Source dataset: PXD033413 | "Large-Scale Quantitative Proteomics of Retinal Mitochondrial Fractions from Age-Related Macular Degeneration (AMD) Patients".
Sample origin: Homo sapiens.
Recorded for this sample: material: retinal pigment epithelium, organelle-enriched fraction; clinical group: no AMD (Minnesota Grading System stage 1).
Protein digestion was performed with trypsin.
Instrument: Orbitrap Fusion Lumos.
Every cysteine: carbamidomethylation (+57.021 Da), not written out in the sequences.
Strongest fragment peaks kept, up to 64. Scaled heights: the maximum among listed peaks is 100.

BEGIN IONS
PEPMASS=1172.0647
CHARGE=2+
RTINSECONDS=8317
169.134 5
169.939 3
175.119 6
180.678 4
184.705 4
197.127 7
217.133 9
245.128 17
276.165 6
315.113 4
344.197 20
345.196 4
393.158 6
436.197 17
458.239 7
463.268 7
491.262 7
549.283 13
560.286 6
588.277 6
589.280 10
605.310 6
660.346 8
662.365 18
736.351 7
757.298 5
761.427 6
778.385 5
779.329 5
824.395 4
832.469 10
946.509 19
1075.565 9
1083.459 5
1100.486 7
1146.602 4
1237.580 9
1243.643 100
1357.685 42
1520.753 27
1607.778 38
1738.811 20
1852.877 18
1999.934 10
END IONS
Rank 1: FPVFNMSYNPAENAVLLCTR [99%]
Mods: only the fixed ones; Molecular formula: C105H159N27O30S2; Precursor error: -1.7 ppm; Share of listed intensity explained: 89%; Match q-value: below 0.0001; Neutral mass: 2342.115 Da; Order not shown by the fragments: F1-P2
Ion assignments: 169.134 [int. PV-28] | 175.119 [y(1)] | 197.127 [int. PV] | 217.133 [a(2)] | 245.128 [b(2)] | 276.165 [y(2)] | 344.197 [b(3)] | 393.158 [int. FNM] | 436.197 [y(3)] | 458.239 [int. PVFN] | 463.268 [a(4)] | 491.262 [b(4)] | 549.283 [y(4)] | 588.277 [b(5)-17] | 589.280 [int. PVFNM] | 605.310 [b(5)] | 662.365 [y(5)] | 736.351 [b(6)] | 761.427 [y(6)] | 832.469 [y(7)] | 946.509 [y(8)] | 1075.565 [y(9)] | 1083.459 [b(9)-17] | 1100.486 [b(9)] | 1146.602 [y(10)] | 1243.643 [y(11)] | 1357.685 [y(12)] | 1520.753 [y(13)] | 1607.778 [y(14)] | 1738.811 [y(15)] | 1852.877 [y(16)] | 1999.934 [y(17)]